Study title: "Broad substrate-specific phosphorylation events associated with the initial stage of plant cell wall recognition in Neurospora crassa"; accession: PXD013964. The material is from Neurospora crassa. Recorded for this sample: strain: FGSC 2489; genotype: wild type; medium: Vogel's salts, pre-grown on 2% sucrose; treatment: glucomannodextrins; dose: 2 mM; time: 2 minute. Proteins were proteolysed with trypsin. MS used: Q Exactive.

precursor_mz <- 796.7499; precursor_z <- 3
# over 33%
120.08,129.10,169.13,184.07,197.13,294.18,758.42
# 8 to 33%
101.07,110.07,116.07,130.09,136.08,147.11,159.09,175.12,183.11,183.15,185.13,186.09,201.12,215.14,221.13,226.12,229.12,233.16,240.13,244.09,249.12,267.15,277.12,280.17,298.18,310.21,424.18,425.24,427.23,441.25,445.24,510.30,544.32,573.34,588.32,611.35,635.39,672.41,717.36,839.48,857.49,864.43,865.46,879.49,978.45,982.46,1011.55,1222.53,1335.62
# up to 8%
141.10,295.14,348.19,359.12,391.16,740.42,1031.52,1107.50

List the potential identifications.
GQKPVTFVPVLDENFEFFFK
ID confidence: very high

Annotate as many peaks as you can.
Q immonium 101.07
F immonium 120.08
y1-H2O 129.10
y1-NH3 130.09
y1 147.11
b2 186.09
y3++ 221.13
internal PVT-H2O 280.17
y2 294.18
internal PVT 298.18
internal PVL 310.21
internal VTF 348.19
internal DEN 359.12
internal FEF 424.18
internal PVLD 425.24
y3 441.25
internal PVTF 445.24
b5 510.30
internal PVTFV 544.32
y4 588.32
b6 611.35
y5 717.36
b7 758.42
b8-H2O 839.48
b8 857.49
y6 864.43
y9 1222.53
y10 1335.62

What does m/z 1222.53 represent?
That peak, m/z 1222.53, is y9: the last 9 residues (DENFEFFFK), charge 1+.